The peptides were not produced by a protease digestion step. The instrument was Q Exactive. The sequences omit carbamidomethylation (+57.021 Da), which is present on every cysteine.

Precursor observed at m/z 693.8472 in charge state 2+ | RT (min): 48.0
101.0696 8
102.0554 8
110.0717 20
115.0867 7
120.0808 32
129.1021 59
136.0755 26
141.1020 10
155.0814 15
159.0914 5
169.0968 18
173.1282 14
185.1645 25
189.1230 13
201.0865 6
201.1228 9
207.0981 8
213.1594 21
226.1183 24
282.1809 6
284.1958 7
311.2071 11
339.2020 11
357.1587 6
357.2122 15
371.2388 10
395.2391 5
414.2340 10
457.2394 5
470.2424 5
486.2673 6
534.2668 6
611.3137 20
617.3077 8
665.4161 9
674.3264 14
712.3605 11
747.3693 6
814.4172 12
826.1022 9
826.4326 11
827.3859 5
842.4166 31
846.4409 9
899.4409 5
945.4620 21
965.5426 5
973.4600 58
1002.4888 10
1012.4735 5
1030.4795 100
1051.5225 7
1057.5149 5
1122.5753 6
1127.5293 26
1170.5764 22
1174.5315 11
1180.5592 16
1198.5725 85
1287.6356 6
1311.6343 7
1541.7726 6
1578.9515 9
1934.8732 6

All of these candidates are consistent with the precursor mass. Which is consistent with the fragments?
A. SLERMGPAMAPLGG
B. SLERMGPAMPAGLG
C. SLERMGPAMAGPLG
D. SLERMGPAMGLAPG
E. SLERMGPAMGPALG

Result: E, SLERMGPAMGPALG.

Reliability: 99%
Annotated peaks: imm(E) = 102.0554; int PA-CO = 141.1020; int GP = 155.0814; int PA = 169.0968; a2 = 173.1282; y2 = 189.1230; b2 = 201.1228; int GPA = 226.1183; int PAL = 282.1809; y4-H2O = 339.2020; int MGPA = 357.1587; y4 = 357.2122; y5 = 414.2340; b4 = 486.2673; b5 = 617.3077; b6 = 674.3264; a8 = 814.4172; b8 = 842.4166; a9 = 945.4620; b9 = 973.4600; a10 = 1002.4888; b10-H2O = 1012.4735; b10 = 1030.4795; y11 = 1057.5149; b11 = 1127.5293; a12 = 1170.5764; b12-H2O = 1180.5592; b12 = 1198.5725